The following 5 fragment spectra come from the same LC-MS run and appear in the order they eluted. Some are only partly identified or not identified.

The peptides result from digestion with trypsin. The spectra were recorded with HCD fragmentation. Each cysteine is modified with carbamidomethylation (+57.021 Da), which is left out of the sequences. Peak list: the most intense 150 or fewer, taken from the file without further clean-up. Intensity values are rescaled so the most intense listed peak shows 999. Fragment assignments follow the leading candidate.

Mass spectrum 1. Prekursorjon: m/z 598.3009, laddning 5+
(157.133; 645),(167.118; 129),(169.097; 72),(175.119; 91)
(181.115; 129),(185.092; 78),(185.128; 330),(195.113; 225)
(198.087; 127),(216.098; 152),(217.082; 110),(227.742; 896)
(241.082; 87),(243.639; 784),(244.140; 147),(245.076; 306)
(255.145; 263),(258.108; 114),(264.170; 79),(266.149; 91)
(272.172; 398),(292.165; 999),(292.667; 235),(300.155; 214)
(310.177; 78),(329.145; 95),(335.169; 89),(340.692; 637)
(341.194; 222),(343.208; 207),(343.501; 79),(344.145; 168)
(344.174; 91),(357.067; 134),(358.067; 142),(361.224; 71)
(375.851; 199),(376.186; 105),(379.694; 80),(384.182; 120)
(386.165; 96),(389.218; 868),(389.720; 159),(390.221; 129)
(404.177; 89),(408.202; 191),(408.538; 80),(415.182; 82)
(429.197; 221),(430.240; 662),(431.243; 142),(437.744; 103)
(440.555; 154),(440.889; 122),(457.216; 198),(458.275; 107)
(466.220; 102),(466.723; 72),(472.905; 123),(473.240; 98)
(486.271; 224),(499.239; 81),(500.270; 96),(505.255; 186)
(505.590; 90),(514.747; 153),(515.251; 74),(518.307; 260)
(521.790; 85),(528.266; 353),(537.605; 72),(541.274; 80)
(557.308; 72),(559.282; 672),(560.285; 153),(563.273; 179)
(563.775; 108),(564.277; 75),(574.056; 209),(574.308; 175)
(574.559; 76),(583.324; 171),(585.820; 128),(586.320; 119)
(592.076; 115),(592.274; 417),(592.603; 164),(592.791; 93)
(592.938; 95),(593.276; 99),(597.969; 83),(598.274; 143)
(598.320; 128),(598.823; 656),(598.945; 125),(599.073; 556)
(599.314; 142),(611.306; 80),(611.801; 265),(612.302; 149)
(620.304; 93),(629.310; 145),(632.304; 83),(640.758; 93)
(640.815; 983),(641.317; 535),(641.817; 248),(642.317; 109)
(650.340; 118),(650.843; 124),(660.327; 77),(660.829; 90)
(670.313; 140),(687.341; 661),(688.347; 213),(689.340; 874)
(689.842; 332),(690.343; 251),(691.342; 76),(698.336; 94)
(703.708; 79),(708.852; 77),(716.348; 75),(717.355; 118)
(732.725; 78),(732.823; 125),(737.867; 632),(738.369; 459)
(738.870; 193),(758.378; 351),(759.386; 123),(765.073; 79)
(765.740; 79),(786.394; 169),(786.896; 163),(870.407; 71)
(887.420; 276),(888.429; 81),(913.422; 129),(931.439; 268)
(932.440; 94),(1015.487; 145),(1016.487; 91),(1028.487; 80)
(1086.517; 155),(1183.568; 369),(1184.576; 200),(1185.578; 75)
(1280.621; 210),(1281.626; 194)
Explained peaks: y1 at 175.119, y2 at 272.172, y3 at 343.208, y4 at 430.240, y5 at 559.282, y6 at 687.341, y6++ at 344.174, y7 at 758.378, y7++ at 379.694, y8 at 887.420, y9 at 1015.487, y10 at 1086.517, y11 at 1183.568, y12 at 1280.621, y12++ at 640.815, y13++ at 689.340, y14++ at 737.867, y15++ at 786.394, b2 at 185.128, b3 at 300.155, b4 at 429.197, b5 at 528.266, b6 at 629.310, b7 at 716.348, b9 at 931.439, b10 at 1028.487, y2-NH3 at 255.145, y5-H2O at 541.274, y6-NH3 at 670.313, y6-H2O++ at 335.169, y9-H2O++ at 499.239, y12-NH3++ at 632.304, b2-H2O at 167.118, b6-H2O at 611.306, b7-H2O at 698.336, b9-H2O at 913.422, a2 at 157.133, a5 at 500.270, a7 at 688.347, internal PA at 169.097, internal PP at 195.113, internal SQ-H2O at 198.087, internal SQ at 216.098, internal ES at 217.082, internal DE at 245.076, internal QE at 258.108, internal PPA at 266.149, internal PPP at 292.165, internal AQE at 329.145, internal DEV at 344.145, internal PPPP at 389.218, internal TSSQ at 404.177, internal PPPPP at 486.271, internal PPPPPA at 557.308, internal PPPPPP at 583.324, internal PPPAQE at 620.304, internal PPPP isotope at 390.221, y4 isotope at 431.243, y5 isotope at 560.285, y12++ isotope at 641.317, y12++ 2nd isotope at 641.817, y12++ 3rd isotope at 642.317, y13++ isotope at 689.842, y13++ 2nd isotope at 690.343, y14++ isotope at 738.369, y14++ 2nd isotope at 738.870, y7 isotope at 759.386, y15++ isotope at 786.896, y8 isotope at 888.429, b9 isotope at 932.440, y9 isotope at 1016.487, y11 isotope at 1184.576, y11 2nd isotope at 1185.578, y12 isotope at 1281.626
Leading candidate: ALDEVTSSQPPPPPPPPPPAQEAQESAPR [99%]
Bond coverage: 23 of 28

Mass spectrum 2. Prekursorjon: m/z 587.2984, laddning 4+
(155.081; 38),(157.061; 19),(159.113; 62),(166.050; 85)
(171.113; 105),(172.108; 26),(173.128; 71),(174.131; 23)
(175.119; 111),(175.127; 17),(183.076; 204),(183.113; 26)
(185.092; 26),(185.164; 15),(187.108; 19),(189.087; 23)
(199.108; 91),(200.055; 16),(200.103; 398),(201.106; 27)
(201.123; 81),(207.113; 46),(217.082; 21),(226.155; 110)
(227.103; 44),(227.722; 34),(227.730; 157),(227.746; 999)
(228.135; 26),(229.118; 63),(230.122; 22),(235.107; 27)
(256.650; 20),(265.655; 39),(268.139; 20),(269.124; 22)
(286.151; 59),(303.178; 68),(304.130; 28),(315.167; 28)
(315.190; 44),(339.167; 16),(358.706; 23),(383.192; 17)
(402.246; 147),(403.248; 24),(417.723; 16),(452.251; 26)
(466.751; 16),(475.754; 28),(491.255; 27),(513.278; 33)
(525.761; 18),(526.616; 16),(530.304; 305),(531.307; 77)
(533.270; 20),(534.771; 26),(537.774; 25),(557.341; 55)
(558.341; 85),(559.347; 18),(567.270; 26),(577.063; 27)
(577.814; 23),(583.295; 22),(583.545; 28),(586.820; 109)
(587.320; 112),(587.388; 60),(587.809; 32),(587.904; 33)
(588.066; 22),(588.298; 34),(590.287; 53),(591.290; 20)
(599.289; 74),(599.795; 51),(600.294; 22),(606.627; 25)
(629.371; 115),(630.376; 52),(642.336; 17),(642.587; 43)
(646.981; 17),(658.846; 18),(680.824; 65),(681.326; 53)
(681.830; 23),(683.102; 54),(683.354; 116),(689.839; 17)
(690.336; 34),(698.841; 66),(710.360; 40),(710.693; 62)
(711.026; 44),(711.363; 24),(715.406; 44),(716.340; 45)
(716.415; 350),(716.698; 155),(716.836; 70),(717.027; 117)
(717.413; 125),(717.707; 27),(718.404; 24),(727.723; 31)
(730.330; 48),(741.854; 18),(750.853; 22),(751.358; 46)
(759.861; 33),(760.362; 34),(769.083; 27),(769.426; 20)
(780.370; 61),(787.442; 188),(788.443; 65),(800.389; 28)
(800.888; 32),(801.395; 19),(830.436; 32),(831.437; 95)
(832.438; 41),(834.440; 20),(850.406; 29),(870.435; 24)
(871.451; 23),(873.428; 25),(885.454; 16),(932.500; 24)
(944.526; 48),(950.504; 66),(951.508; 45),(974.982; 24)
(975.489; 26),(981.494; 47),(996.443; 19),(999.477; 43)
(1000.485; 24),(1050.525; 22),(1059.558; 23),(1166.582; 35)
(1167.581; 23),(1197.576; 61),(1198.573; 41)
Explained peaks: y1 at 175.119, y2 at 303.178, y3 at 402.246, y4 at 530.304, y4++ at 265.655, y5 at 629.371, y5++ at 315.190, y6++ at 358.706, y7 at 787.442, y8 at 950.504, y8++ at 475.754, y10 at 1166.582, y17++ at 974.982, b2 at 200.103, b13++ at 698.841, b14++ at 780.370, y2-NH3 at 286.151, y4-NH3 at 513.278, y8-H2O at 932.500, y8-H2O++ at 466.751, b2-NH3 at 183.076, b8-H2O at 831.437, b13-H2O++ at 689.839, b16-H2O++ at 850.406, a2 at 172.108, internal SVQ at 315.167, internal PKPE at 452.251, b2 isotope at 201.106, y3 isotope at 403.248, y4 isotope at 531.307, y5 isotope at 630.376, y7 isotope at 788.443, b8-H2O isotope at 832.438, y8 isotope at 951.508, y17++ isotope at 975.489, y10 isotope at 1167.581
Leading candidate: AQPTPKPEPSFSEYASVQVQR [99%]
Bond coverage: 11 of 20

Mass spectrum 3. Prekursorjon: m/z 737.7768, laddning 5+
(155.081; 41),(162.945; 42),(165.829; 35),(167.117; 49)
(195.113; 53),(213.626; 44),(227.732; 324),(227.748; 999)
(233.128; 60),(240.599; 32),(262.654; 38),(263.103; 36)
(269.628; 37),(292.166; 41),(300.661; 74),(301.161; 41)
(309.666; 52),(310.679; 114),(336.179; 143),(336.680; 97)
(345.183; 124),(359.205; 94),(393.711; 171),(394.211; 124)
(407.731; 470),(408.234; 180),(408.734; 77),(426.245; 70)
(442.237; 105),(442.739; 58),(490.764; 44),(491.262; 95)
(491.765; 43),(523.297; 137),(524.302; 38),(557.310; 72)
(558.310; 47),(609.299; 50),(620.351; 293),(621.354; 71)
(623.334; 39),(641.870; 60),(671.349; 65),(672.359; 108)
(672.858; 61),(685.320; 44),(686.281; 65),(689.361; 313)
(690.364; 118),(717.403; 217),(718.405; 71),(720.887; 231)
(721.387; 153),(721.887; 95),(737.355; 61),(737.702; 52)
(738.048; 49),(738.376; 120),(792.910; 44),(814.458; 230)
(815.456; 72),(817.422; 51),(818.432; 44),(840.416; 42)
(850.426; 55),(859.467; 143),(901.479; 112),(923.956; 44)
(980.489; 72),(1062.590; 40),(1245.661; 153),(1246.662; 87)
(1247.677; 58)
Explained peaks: y4 at 426.245, y4++ at 213.626, y5 at 523.297, y6 at 620.351, y6++ at 310.679, y7 at 717.403, y7++ at 359.205, y8 at 814.458, y8++ at 407.731, y9 at 901.479, y13++ at 672.359, y14++ at 720.887, y16++ at 792.910, y17++ at 850.426, y18++ at 923.956, b9 at 859.467, y4-H2O at 408.234, internal GP at 155.081, internal PP-CO at 167.117, internal PP at 195.113, internal FD at 263.103, internal PPP at 292.166, internal PPPPPA at 557.310, internal PYYFD at 686.281, y5 isotope at 524.302, internal PPPPPA isotope at 558.310, y6 isotope at 621.354, y13++ isotope at 672.858, y7 isotope at 718.405, y14++ isotope at 721.387, y14++ 2nd isotope at 721.887, y8 isotope at 815.456
Leading candidate: GIPPPPQTAPPPPPAPYYFDSGPPPTFSPPPPPPGR [90%]
Bond coverage: 12 of 35

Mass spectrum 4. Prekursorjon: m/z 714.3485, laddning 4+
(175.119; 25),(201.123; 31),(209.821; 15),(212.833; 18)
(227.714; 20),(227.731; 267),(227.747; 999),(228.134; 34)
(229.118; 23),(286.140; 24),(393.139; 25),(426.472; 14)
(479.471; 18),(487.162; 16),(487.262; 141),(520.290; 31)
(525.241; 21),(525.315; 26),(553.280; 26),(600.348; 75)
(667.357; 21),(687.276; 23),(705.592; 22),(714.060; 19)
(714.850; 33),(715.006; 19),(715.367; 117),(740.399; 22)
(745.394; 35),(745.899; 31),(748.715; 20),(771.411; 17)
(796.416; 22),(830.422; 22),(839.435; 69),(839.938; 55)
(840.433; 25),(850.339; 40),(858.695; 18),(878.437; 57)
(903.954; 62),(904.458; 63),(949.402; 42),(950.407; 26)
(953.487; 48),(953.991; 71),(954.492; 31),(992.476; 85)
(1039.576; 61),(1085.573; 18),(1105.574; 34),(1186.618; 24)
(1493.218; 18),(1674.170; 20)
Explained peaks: y5 at 525.315, y10 at 1085.573, y11 at 1186.618, y12++ at 667.357, y14++ at 745.394, y16++ at 839.435, y17++ at 903.954, y18++ at 953.487, b7 at 687.276, b8 at 850.339, b9 at 949.402, y16-H2O++ at 830.422, y14++ isotope at 745.899, y16++ isotope at 839.938, y16++ 2nd isotope at 840.433, y17++ isotope at 904.458, b9 isotope at 950.407, y18++ isotope at 953.991, y18++ 2nd isotope at 954.492
Leading candidate: WGDAGAEYVVESTGVFTTMEKAGAHLK [90%]
Bond coverage: 10 of 26

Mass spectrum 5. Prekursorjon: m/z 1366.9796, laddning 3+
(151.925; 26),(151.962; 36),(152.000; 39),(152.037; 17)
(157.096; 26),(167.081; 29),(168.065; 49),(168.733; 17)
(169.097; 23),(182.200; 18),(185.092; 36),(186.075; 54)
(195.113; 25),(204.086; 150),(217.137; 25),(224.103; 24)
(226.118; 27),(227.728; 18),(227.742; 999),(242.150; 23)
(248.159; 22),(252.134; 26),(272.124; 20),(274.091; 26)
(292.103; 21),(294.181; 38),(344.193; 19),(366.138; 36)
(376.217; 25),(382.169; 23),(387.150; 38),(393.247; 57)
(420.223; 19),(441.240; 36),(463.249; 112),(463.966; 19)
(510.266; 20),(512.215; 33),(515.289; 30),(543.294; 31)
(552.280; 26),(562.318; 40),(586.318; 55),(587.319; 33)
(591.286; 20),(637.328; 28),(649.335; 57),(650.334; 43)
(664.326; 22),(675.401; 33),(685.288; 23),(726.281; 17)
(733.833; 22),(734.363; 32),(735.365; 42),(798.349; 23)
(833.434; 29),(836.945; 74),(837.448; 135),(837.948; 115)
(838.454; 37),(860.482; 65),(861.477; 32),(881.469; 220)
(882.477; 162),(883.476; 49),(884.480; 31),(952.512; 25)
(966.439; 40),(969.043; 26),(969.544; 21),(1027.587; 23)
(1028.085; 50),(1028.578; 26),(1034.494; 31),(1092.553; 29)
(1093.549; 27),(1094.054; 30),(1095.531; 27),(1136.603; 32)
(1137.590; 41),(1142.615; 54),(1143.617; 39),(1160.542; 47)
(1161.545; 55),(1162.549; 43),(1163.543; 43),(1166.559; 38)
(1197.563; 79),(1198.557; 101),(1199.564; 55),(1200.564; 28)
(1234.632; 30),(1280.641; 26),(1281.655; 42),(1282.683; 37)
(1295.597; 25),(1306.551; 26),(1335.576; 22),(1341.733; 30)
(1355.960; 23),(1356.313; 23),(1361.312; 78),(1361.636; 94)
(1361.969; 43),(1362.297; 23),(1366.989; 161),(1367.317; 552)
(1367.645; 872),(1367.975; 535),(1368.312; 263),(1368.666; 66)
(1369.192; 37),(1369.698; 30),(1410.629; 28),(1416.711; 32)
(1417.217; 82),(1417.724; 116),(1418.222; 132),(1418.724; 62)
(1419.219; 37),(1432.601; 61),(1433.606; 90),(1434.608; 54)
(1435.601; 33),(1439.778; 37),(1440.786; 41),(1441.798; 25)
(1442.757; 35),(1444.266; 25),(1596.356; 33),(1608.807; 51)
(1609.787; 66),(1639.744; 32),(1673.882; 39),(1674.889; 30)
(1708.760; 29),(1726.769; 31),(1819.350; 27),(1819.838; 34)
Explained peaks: y2 at 248.159, y3 at 376.217, y4 at 463.249, y5 at 562.318, y6 at 675.401, y8 at 860.482, y11 at 1234.632, b2 at 226.118, y19-NH3++ at 1034.494, b6-NH3 at 734.363, b7-NH3 at 833.434, b9-NH3 at 1095.531, b10-NH3 at 1166.559, b11-NH3 at 1295.597, b12-NH3 at 1410.629, b13-H2O++ at 733.833, b15-NH3 at 1639.744, b16-NH3 at 1726.769, parent-NH3+++ at 1361.312, y8 isotope at 861.477, parent-NH3+++ isotope at 1361.636, parent-NH3+++ 2nd isotope at 1361.969, parent-NH3+++ 3rd isotope at 1362.297
Leading candidate: QPLQFHVFDAEDGATSPSSDTFLGSTECTLGQIVSQTK [60%]; alternatively anything else [40%]